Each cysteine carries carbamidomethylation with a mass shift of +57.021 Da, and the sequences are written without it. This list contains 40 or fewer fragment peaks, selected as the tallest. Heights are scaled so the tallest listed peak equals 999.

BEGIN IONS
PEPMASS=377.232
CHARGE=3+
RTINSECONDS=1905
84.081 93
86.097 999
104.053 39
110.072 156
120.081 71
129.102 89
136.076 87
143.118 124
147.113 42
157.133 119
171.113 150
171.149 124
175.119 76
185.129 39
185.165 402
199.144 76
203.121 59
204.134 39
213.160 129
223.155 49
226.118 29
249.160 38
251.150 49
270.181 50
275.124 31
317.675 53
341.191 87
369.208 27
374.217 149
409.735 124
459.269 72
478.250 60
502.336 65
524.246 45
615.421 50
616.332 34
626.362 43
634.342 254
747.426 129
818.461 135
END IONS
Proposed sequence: IVVAIGVHHGK
Probability: 99%
Chemical formula: C52H88N16O12; Matched intensity: 83%; Backbone bonds with an ion: 8 of 10; Protein: Phosphopantetheine adenylyltransferase (coaD, A0A3G8M460); Protein positions: 39-49
Explained peaks: imm(K-NH3) = 84.08; imm(L/I) = 86.10; imm(H) = 110.07; y1-H2O = 129.10; internal VA-CO = 143.12; y1 = 147.11; internal AI-CO = 157.13; internal VA = 171.11; internal VV-CO = 171.15; internal AI = 185.13; a2 = 185.17; internal VV = 199.14; y2 = 204.13; b2 = 213.16; internal VVA = 270.18; internal HH = 275.12; y6^2 = 317.68; y3 = 341.19; y7^2 = 374.22; y8^2 = 409.74; y9^2 = 459.27; y4 = 478.25; y6 = 634.34; y7 = 747.43; y8 = 818.46

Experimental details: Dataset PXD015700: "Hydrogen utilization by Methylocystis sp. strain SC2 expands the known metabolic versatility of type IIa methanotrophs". Derived from Methylocystis hydrogenophila. Sample conditions: strain: SC2; material: cells. The protease used was trypsin. Acquisition was done on Q Exactive.